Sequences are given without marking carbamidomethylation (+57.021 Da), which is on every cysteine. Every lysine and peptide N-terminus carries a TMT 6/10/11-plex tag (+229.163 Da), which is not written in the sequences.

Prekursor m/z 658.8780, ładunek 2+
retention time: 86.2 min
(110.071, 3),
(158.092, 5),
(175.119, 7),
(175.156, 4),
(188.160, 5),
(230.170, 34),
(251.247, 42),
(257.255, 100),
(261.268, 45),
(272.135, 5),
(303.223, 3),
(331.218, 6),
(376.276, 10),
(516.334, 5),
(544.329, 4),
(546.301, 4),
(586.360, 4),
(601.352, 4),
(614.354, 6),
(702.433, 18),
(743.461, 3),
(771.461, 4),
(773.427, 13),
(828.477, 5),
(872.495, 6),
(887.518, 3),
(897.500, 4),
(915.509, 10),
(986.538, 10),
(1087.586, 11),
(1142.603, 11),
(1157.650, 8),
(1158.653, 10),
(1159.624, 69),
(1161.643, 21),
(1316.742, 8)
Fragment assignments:
| m/z | ion |
|---|---|
| 175.12 | y1 +R |
| 546.30 | y6 |
| 773.43 | y9 +GGI |
| 872.50 | y10 +V |
| 986.54 | y11 +N |
| 331.22 | b1 +T |
| 544.33 | b3 +NV |
| 601.35 | b4 +G |
| 771.46 | b6 +GI |
| 828.48 | b7 +G |
| 915.51 | b8 +S |
| 158.09 | y1-17 |
| 272.14 | y3-17 |
| 897.50 | b8-18 |
| 303.22 | a1 |
| 516.33 | a3 |
| 743.46 | a6 |
| 887.52 | a8 |
| 1316.74 | p |
| 230.17 | intact tag |
Top hit: TNVGGIGSIGGR 99%
Calculated monoisotopic mass: 1315.7411 Da
Error: +0.3 ppm
Explained intensity: 28%
Cleavages seen: 8 of 11
Precursor neutral mass: 1315.741 Da
Order not shown by the fragments: G5-I6, I9-G11

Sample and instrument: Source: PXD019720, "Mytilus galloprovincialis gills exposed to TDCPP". Source organism: Mytilus galloprovincialis. Recorded for this sample: run type: fraction series; material: gills; mixed conditions: control, solvent control (acetone) and TDCPP 10 µg/L at 7 and 28 days; extract: high pH reversed-phase peptide fraction; fraction: fraction 6. Proteins were proteolysed with trypsin. Acquisition instrument: LTQ Orbitrap Elite.